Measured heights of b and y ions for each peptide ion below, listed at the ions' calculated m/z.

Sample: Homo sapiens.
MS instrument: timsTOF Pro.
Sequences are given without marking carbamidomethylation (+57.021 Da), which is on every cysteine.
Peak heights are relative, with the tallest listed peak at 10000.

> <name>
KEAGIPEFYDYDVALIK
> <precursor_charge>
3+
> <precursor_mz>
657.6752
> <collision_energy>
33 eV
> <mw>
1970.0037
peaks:
373.28:7207 (y3)
386.20:8442 (b4)
444.32:6494 (y4)
499.29:9219 (b5)
543.39:9155 (y5)
596.34:4741 (b6)
657.31:10000 (b11 2+)
658.41:5713 (y6)
725.38:5972 (b7)
736.87:7080 (y12 2+)
764.35:8115 (b13 2+)
799.87:4351 (b14 2+)
821.48:3311 (y7)
872.45:5908 (b8)
936.50:3506 (y8)
1099.57:7012 (y9)
1150.54:5259 (b10)
END

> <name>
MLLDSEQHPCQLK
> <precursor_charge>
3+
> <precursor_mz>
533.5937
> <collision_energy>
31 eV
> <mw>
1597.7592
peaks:
388.26:5278 (y3)
548.29:4443 (y4)
645.34:3818 (y5)
677.82:10000 (y11 2+)
734.37:7290 (y12 2+)
782.40:8057 (y6)
910.46:5347 (y7)
END

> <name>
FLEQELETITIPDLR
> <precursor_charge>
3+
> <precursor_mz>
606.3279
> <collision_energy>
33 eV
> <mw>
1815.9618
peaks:
261.16:5947 (b2)
288.20:10000 (y2)
390.20:4707 (b3)
500.28:6538 (y4)
518.26:7319 (b4)
613.37:5815 (y5)
647.30:6011 (b5)
714.39:5752 (y12 2+)
714.41:9937 (y6)
760.39:9805 (b6)
827.50:4902 (y7)
889.43:3660 (b7)
928.55:2484 (y8)
990.48:3137 (b8)
END

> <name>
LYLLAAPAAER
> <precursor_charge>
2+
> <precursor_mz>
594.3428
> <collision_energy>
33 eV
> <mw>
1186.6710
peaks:
277.15:10000 (b2)
304.16:7305 (y2)
390.24:7827 (b3)
503.32:3914 (b4)
543.29:9390 (y5)
574.36:6523 (b5)
614.33:3479 (y6)
685.36:7480 (y7)
798.45:6958 (y8)
911.53:5044 (y9)
END

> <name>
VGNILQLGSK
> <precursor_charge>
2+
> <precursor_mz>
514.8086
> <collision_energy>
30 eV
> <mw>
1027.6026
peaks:
384.22:2373 (b4)
404.25:5952 (y4)
645.39:3579 (y6)
758.48:2568 (y7)
872.52:2412 (y8)
929.54:10000 (y9)
END

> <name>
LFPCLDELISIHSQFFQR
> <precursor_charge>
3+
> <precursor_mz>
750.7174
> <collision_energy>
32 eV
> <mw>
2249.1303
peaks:
475.24:9390 (y7 2+)
531.78:10000 (y8 2+)
575.29:7827 (y9 2+)
725.37:5132 (y5)
812.40:3564 (y6)
946.97:8784 (y15 2+)
949.46:6782 (y7)
995.50:6606 (y16 2+)
1038.52:8262 (b17 2+)
1062.55:782 (y8)
1149.58:4434 (y9)
END

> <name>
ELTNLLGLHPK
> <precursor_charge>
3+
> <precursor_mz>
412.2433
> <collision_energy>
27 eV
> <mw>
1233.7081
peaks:
244.17:3701 (y2)
344.18:2864 (b3)
381.22:2710 (y3)
389.25:5952 (y7 2+)
458.22:3740 (b4)
494.31:2634 (y4)
551.33:10000 (y5)
571.31:3015 (b5)
664.41:2939 (y6)
777.50:878 (y7)
END

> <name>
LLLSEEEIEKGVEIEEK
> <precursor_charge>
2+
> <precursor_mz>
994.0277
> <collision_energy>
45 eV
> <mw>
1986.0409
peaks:
340.26:10000 (b3)
405.20:2839 (y3)
518.28:1483 (y4)
803.41:6992 (y7)
927.50:466 (b8)
931.51:2754 (y8)
1056.55:1060 (b9)
1173.64:1949 (y10)
1302.68:2373 (y11)
1469.77:1737 (b13)
END

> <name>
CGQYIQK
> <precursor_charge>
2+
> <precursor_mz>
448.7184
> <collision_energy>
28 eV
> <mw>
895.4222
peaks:
346.12:8228 (b3)
388.26:10000 (y3)
509.18:6694 (b4)
551.32:2017 (y4)
679.38:4517 (y5)
736.40:8789 (y6)
END

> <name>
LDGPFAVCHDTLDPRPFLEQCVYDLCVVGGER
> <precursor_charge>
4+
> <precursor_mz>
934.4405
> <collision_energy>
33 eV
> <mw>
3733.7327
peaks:
304.16:5000 (y2)
361.18:3628 (y3)
388.69:3105 (y7 2+)
418.20:8506 (y4)
445.23:3428 (y8 2+)
502.75:7300 (y9 2+)
517.27:3145 (y5)
584.28:6050 (y10 2+)
616.34:10000 (y6)
633.81:3589 (y11 2+)
663.81:3186 (b12 2+)
700.37:2460 (b7)
713.83:4919 (y12 2+)
721.32:3992 (b13 2+)
776.37:9194 (y7)
777.86:3992 (y13 2+)
842.38:6006 (y14 2+)
847.90:5522 (b15 2+)
860.40:3025 (b8)
889.46:4395 (y8)
997.46:1653 (b9)
1004.48:5161 (y9)
1091.03:3025 (b19 2+)
1112.48:2703 (b10)
1147.56:4033 (y19 2+)
1155.05:3267 (b20 2+)
1167.55:3628 (y10)
1213.53:2218 (b11)
1235.07:2742 (b21 2+)
1266.61:2178 (y11)
1284.60:3750 (b22 2+)
1366.14:3428 (b23 2+)
1423.65:887 (b24 2+)
1426.65:4233 (y12)
1441.64:1854 (b13)
1480.19:2500 (b25 2+)
END

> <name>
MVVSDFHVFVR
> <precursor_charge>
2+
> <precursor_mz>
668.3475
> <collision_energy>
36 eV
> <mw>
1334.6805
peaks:
231.12:1464 (b2)
421.26:1409 (y3)
520.32:1870 (y4)
657.38:3035 (y5)
679.31:3008 (b6)
804.45:1301 (y6)
816.37:1843 (b7)
915.44:1653 (b8)
919.48:3198 (y7)
1006.51:10000 (y8)
1105.58:2357 (y9)
1204.65:2006 (y10)
END

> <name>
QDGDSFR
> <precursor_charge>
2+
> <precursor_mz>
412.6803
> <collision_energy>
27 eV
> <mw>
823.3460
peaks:
301.11:6460 (b3)
322.19:846 (y2)
409.22:8848 (y3)
524.25:7769 (y4)
581.27:10000 (y5)
696.29:3308 (y6)
END

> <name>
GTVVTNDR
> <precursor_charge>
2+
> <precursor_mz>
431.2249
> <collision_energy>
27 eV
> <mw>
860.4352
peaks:
258.14:6328 (b3)
357.21:8047 (b4)
404.19:7266 (y3)
505.24:6797 (y4)
604.30:6797 (y5)
703.37:10000 (y6)
END

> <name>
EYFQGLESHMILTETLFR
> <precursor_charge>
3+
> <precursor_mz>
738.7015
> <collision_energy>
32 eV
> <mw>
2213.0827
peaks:
435.27:4089 (y3)
440.18:4309 (b3)
496.79:5415 (y8 2+)
536.32:3259 (y4)
630.84:4973 (y10 2+)
665.36:10000 (y5)
668.31:497 (b11 2+)
674.36:5415 (y11 2+)
738.35:2983 (b6)
738.88:5913 (y12 2+)
766.41:4089 (y6)
823.93:9116 (y14 2+)
879.49:1326 (y7)
887.96:3425 (y15 2+)
954.42:6299 (b8)
961.50:7461 (y16 2+)
992.58:1934 (y8)
1123.62:2598 (y9)
END